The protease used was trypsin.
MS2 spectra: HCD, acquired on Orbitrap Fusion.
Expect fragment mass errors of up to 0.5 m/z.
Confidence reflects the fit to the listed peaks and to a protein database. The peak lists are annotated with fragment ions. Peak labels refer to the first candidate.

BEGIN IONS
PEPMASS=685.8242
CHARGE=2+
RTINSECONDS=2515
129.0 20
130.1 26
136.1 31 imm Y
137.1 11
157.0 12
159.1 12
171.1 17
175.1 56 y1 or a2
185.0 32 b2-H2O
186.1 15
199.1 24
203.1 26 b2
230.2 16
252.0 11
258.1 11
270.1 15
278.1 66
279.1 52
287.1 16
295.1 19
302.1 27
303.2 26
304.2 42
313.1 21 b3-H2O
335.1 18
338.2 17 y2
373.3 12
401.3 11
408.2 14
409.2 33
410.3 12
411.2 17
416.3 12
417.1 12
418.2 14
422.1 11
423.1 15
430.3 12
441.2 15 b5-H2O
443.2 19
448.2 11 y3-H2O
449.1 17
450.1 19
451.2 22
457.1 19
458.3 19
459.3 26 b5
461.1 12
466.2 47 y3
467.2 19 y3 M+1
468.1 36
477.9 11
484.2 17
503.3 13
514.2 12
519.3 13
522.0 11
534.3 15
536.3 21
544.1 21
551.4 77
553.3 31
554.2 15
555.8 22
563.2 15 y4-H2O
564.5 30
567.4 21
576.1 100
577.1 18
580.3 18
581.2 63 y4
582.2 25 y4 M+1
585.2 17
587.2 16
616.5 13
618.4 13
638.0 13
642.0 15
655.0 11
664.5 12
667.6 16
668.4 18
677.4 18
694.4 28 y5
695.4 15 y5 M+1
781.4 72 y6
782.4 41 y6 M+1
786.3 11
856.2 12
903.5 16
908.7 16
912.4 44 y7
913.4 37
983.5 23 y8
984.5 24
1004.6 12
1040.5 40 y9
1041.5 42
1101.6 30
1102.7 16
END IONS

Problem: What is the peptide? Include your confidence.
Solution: TTQGAMSLDQYR (secure)

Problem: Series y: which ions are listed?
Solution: y2, y3, y4, y5, y6, y7, y8 and y9.

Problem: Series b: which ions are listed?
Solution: b2 and b5.